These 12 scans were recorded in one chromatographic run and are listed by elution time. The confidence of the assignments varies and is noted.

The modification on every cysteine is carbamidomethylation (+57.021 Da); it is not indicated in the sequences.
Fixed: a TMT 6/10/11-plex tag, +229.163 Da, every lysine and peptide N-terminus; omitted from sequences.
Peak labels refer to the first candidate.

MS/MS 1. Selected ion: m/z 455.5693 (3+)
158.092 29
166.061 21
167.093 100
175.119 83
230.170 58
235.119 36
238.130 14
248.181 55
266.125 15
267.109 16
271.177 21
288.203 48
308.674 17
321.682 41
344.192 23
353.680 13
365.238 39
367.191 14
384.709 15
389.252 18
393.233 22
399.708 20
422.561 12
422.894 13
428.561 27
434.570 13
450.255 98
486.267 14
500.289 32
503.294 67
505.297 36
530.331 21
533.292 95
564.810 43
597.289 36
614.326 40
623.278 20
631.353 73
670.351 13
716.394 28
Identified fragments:
y1+ 175.119
y2+ 288.203
y3+ 389.252
y4+ 503.294
y5+ 631.353
y6++ 384.709
b1+ 393.233
b2+ 450.255
b3+ 597.289
y1-NH3+ 158.092
y2-NH3+ 271.177
y4-NH3+ 486.267
y5-NH3+ 614.326
b3-CH4SO+ 533.292
b4-CH4SO+ 670.351
a1+ 365.238
HQ-CO internal 238.130
HQ internal 266.125
whole tag 230.170
Match: YGM(ox)HQNTLR
Probability correct: 0.99
Calculated mass: 1363.6870 Da
Precursor mass error: -0.7 ppm
Backbone bonds with an ion: 8 of 8
Species: Homo sapiens

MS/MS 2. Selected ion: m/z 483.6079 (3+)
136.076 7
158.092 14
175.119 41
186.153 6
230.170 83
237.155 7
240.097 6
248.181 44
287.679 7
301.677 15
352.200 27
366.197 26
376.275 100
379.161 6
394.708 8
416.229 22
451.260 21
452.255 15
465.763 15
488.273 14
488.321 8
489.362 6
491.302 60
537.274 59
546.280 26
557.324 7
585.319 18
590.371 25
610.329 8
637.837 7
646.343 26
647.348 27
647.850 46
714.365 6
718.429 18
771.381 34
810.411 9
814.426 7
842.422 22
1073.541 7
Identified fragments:
y1+ 376.275
y2+ 491.302
y3+ 590.371
y5+ 718.429
b2++ 237.155
b3++ 301.677
b4++ 366.197
b5++ 394.708
b8+ 1073.541
b8++ 537.274
b3-NH3+ 585.319
b4-NH3+ 714.365
b5-NH3+ 771.381
b6-NH3+ 842.422
whole tag 230.170
Match: SREEGAVDK
Probability correct: 0.99
Calculated mass: 1447.8037 Da
Precursor mass error: -1.2 ppm
Backbone bonds with an ion: 7 of 8
Species: Homo sapiens

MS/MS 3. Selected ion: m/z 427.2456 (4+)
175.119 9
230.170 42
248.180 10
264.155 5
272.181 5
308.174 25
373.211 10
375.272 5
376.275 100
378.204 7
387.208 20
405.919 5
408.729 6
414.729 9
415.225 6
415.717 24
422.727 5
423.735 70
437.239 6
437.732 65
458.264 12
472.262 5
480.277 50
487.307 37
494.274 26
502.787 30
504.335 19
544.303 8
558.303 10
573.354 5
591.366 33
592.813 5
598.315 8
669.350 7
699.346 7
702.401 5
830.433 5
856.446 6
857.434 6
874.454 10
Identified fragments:
y1+ 376.275
y2+ 504.335
y3+ 591.366
b3++ 308.174
b5++ 387.208
b6+ 874.454
b6++ 437.732
b7++ 494.274
b8++ 558.303
y2-NH3+ 487.307
y3-H2O+ 573.354
y4-NH3+ 702.401
b3-NH3+ 598.315
b4-NH3+ 669.350
b5-H2O++ 378.204
b6-H2O+ 856.446
b6-NH3+ 857.434
b9-H2O++ 592.813
ASTL internal 373.211
whole tag 230.170
Match: NRDASTLQSQK
Probability correct: 0.99
Calculated mass: 1704.9524 Da
Precursor mass error: +0.5 ppm
Backbone bonds with an ion: 7 of 10
Species: Homo sapiens

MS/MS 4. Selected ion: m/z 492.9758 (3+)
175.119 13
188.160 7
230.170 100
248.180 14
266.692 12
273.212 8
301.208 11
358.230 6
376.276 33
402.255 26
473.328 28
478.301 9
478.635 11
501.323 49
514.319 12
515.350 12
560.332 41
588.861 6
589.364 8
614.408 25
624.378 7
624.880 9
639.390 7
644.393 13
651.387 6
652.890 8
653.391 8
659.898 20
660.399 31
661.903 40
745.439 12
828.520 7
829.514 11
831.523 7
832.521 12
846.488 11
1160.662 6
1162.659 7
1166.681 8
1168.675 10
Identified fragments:
y1+ 376.276
y2++ 266.692
y8++ 588.861
b1+ 301.208
b2+ 402.255
b3+ 501.323
b4+ 614.408
y2-NH3+ 515.350
y3-NH3+ 644.393
y4-NH3+ 745.439
y5-NH3+ 846.488
a1+ 273.212
a3+ 473.328
whole tag 230.170
y8++ isotope 589.364
Match: ATVLTTERK
Probability correct: 0.99
Calculated mass: 1475.9077 Da
Precursor mass error: -1.5 ppm
Backbone bonds with an ion: 6 of 8
Species: Homo sapiens

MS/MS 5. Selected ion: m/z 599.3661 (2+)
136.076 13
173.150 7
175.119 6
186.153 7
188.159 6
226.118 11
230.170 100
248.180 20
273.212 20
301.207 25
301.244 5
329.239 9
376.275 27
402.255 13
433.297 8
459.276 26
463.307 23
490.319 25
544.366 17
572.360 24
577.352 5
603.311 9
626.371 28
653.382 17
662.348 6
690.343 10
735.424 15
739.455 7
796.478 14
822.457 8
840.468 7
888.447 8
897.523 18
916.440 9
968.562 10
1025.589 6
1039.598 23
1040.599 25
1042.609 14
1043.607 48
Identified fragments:
y1+ 376.275
y2+ 463.307
y3+ 626.371
y4+ 739.455
y5+ 796.478
y6+ 897.523
b1+ 301.207
b2+ 402.255
b3+ 459.276
b4+ 572.360
b5+ 735.424
b6+ 822.457
a1+ 273.212
a4+ 544.366
imm Y 136.076
whole tag 230.170
Match: ATGIYSK
Probability correct: 0.99
Calculated mass: 1196.7171 Da
Precursor mass error: +0.5 ppm
Backbone bonds with an ion: 6 of 6
Species: Homo sapiens
Probably co-isolated: VCNSPEPQYGGK/3 at m/z 598.65, with y2+ 433.297, y3+ 490.319, b3+ 603.311, y4+ 653.382, b4+ 690.343, b6+ 916.440

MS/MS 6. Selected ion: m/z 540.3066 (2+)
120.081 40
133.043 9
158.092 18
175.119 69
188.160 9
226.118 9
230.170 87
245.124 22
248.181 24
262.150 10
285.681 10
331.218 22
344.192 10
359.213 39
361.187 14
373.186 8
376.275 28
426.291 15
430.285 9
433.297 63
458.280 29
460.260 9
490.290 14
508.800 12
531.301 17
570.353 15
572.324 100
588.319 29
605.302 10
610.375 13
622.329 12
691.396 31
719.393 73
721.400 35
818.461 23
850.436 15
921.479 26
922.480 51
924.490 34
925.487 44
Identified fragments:
y1+ 175.119
y2+ 262.150
y5+ 622.329
y6+ 721.400
b1+ 359.213
b2+ 458.280
b3+ 572.324
b4+ 719.393
b5+ 818.461
y1-NH3+ 158.092
y2-NH3+ 245.124
y3-NH3+ 344.192
y5-NH3+ 605.302
a1+ 331.218
a2+ 430.285
a4+ 691.396
prec-H2O++ 531.301
VNF internal 361.187
imm F 120.081
whole tag 230.170
Match: EVNFVSR
Probability correct: 0.99
Calculated mass: 1078.5974 Da
Precursor mass error: +1.2 ppm
Backbone bonds with an ion: 6 of 6
Species: Homo sapiens

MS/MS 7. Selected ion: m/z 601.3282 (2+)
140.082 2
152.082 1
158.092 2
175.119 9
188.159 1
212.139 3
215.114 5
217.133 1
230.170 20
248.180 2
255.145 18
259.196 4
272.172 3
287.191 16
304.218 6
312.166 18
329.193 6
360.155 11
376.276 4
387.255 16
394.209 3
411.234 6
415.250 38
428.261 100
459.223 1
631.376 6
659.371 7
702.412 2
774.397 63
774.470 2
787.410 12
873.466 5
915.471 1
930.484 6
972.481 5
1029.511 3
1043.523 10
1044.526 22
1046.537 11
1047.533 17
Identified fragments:
y1+ 175.119
y2+ 272.172
y3+ 329.193
y4+ 428.261
y7+ 787.410
y7++ 394.209
y8+ 915.471
b1+ 287.191
b2+ 415.250
b4+ 659.371
b5+ 774.397
b6+ 873.466
b7+ 930.484
y1-NH3+ 158.092
y2-NH3+ 255.145
y3-NH3+ 312.166
y4-NH3+ 411.234
a1+ 259.196
a2+ 387.255
a4+ 631.376
PFD internal 360.155
PFDV internal 459.223
whole tag 230.170
Match: GQPFDVGPR
Probability correct: 0.99
Calculated mass: 1200.6454 Da
Precursor mass error: -3.0 ppm
Backbone bonds with an ion: 7 of 8
Species: Homo sapiens

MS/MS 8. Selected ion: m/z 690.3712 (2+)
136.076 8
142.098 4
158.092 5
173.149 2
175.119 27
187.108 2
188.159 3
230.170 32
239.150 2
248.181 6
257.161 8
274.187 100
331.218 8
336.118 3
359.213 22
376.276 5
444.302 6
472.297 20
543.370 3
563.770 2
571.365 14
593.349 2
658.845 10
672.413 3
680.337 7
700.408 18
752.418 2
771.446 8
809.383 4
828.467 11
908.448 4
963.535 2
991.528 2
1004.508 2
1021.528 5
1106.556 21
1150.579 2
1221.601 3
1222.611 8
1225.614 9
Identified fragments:
y1+ 175.119
y2+ 274.187
y6+ 680.337
y7+ 809.383
y8+ 908.448
y9+ 1021.528
b1+ 359.213
b2+ 472.297
b3+ 571.365
b4+ 700.408
b5+ 771.446
b6+ 828.467
b7+ 991.528
b8+ 1106.556
y1-NH3+ 158.092
y2-NH3+ 257.161
y9-NH3+ 1004.508
a1+ 331.218
a2+ 444.302
a3+ 543.370
a4+ 672.413
a7+ 963.535
GYD internal 336.118
imm Y 136.076
whole tag 230.170
Match: ELVEAGYDVR
Probability correct: 0.99
Calculated mass: 1378.7295 Da
Precursor mass error: -1.2 ppm
Backbone bonds with an ion: 9 of 9

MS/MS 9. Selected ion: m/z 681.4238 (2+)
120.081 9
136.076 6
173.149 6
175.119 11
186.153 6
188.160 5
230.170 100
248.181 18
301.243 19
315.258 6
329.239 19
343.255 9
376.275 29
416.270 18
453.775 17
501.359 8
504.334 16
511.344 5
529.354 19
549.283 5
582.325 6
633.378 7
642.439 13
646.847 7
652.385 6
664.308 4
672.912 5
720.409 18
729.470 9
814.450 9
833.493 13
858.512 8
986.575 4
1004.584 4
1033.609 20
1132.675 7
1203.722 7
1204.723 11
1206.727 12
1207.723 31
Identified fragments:
y1+ 376.275
y2+ 504.334
y3+ 633.378
y4+ 720.409
y5+ 833.493
y7+ 1033.609
b1+ 329.239
b2+ 416.270
b3+ 529.354
b4+ 642.439
b5+ 729.470
b6+ 858.512
b7+ 986.575
b3-H2O+ 511.344
a1+ 301.243
a3+ 501.359
prec-NH3++ 672.912
whole tag 230.170
Match: VSLLSEQK
Probability correct: 0.99
Calculated mass: 1360.8332 Da
Precursor mass error: -0.1 ppm
Backbone bonds with an ion: 7 of 7
Species: Homo sapiens

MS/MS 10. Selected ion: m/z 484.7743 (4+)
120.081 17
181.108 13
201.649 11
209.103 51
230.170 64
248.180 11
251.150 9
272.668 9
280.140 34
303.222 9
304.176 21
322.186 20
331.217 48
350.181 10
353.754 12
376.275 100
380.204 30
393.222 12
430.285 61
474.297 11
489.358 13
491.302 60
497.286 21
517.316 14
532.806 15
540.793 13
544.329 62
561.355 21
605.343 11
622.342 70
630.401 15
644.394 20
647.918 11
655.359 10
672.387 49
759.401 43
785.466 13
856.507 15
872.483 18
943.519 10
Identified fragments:
y1+ 376.275
y2+ 491.302
y3+ 622.342
y4+ 759.401
y4++ 380.204
y5+ 872.483
y6+ 943.519
y7++ 540.793
b1+ 331.217
b2+ 430.285
b3+ 544.329
b4+ 672.387
b5+ 785.466
b6+ 856.507
b7++ 497.286
b8++ 532.806
b4-NH3+ 655.359
a1+ 303.222
a4+ 644.394
AH-CO internal 181.108
AH internal 209.103
LH internal 251.150
AHA internal 280.140
LAH internal 322.186
LAHA internal 393.222
whole tag 230.170
Match: TVNQLAHALHMDK
Probability correct: 0.99
Calculated mass: 1935.0766 Da
Precursor mass error: -4.4 ppm
Backbone bonds with an ion: 12 of 12
Species: Homo sapiens

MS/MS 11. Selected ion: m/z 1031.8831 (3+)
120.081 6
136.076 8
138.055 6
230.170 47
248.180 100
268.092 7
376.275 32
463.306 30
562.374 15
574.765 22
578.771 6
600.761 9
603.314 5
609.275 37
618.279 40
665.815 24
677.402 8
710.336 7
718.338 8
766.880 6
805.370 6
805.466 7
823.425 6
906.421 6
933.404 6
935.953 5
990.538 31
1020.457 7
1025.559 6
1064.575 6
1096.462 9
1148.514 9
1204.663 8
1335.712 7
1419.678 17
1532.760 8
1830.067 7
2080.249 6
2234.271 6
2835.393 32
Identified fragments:
y1+ 376.275
y2+ 463.306
y3+ 562.374
y4+ 677.402
y5+ 805.466
y7+ 990.538
y9+ 1204.663
y10+ 1335.712
b4+ 603.314
b5+ 718.338
b6+ 805.370
b7+ 906.421
b8+ 1020.457
b9+ 1148.514
b12+ 1419.678
b13+ 1532.760
whole tag 230.170
Match: GGCVDSTNQSLALLLMTLGQQDVSK
Probability correct: 0.99
Calculated mass: 3092.6252 Da
Precursor mass error: +0.7 ppm
Backbone bonds with an ion: 16 of 24
Species: Homo sapiens

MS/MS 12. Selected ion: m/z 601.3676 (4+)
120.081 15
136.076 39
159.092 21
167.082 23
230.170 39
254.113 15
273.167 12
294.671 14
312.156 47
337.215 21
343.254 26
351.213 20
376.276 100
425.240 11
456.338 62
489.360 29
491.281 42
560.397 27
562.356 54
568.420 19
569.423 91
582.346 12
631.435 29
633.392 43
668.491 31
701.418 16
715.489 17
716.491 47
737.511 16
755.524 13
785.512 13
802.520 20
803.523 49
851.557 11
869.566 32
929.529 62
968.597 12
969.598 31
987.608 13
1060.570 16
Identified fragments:
y1+ 376.276
y2+ 562.356
y3+ 633.392
b1+ 343.254
b2+ 456.338
b3+ 569.423
b4+ 668.491
b5+ 755.524
b6+ 869.566
y2-NH3++ 273.167
b5-H2O+ 737.511
b6-H2O+ 851.557
PVD internal 312.156
PVDI internal 425.240
imm Y 136.076
imm W 159.092
whole tag 230.170
Match: LLIVSNPVDILTYVAWK
Probability correct: 0.80
Next best: LIIVSNPVDILTYVAWK 0.15

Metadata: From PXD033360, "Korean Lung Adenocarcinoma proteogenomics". The specimen is from Homo sapiens. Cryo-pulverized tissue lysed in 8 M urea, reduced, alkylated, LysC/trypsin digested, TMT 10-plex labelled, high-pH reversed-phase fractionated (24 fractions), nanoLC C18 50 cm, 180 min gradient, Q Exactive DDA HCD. Recorded for this sample: material: lung tissue; clinical group: never-smoker lung adenocarcinoma without EGFR or ALK alteration; extract: tryptic peptides, high-pH reversed-phase fraction, global proteome; fraction: 10. Proteins were cut into peptides with trypsin. How were the spectra acquired? On Q Exactive, using HCD.